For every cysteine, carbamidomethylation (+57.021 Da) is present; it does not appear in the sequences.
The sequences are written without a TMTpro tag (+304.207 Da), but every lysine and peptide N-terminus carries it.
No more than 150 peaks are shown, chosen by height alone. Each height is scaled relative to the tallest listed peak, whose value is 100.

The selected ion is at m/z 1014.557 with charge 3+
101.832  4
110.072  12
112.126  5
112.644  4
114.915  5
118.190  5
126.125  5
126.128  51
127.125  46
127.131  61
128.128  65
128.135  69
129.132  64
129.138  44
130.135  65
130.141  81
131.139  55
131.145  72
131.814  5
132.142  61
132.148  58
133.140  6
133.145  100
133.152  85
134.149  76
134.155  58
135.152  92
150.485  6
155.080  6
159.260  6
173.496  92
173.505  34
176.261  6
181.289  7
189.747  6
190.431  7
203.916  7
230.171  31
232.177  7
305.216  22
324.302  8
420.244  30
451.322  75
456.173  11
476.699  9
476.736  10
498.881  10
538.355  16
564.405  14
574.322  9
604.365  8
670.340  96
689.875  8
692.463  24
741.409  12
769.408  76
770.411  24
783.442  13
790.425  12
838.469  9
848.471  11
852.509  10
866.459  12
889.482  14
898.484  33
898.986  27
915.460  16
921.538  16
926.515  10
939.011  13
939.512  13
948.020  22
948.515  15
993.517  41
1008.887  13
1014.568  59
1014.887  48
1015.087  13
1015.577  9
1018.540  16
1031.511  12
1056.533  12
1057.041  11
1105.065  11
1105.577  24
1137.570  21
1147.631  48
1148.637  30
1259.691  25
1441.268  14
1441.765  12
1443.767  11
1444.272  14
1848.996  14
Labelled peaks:
451.322 y1
564.405 y2
692.463 y3
921.538 y5
1147.631 y7
574.322 y7^2
420.244 b1
604.365 b3
790.425 b5
1018.540 b7
783.442 b9^2
898.484 b11^2
948.020 b12^2
889.482 b11-H2O^2
939.011 b12-H2O^2
1008.887 prec-NH3^3
456.173 int. PEND
305.216 intact tag
126.125 reporter ion
126.128 reporter ion
127.125 reporter ion
127.131 reporter ion
128.128 reporter ion
128.135 reporter ion
129.132 reporter ion
129.138 reporter ion
130.135 reporter ion
130.141 reporter ion
131.139 reporter ion
131.145 reporter ion
132.142 reporter ion
132.148 reporter ion
133.140 reporter ion
133.145 reporter ion
133.152 reporter ion
134.149 reporter ion
134.155 reporter ion
135.152 reporter ion
898.986 b11^2 M+1
939.512 b12-H2O^2 M+1
948.515 b12^2 M+1
1148.637 y7 M+1
Top candidate: DLAGELDKDETVPENDQIK
Certainty: 0.99
Theoretical neutral mass: 3040.6386 Da
Bonds covered: 11 of 18
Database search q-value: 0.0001
Likely interfering peptide: SYDVPPPPM(ox)EPDHPFYSNISK, charge 3, m/z 1014.52; its peaks: y2 538.355, b3 670.340, b4 769.408, y5 852.509, b5 866.459, y6 1015.577, y8 1259.691

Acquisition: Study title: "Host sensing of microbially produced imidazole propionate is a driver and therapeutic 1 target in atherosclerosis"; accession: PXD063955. Sample: Mus musculus. Digestion enzyme: trypsin. Setup: Orbitrap Fusion, HCD.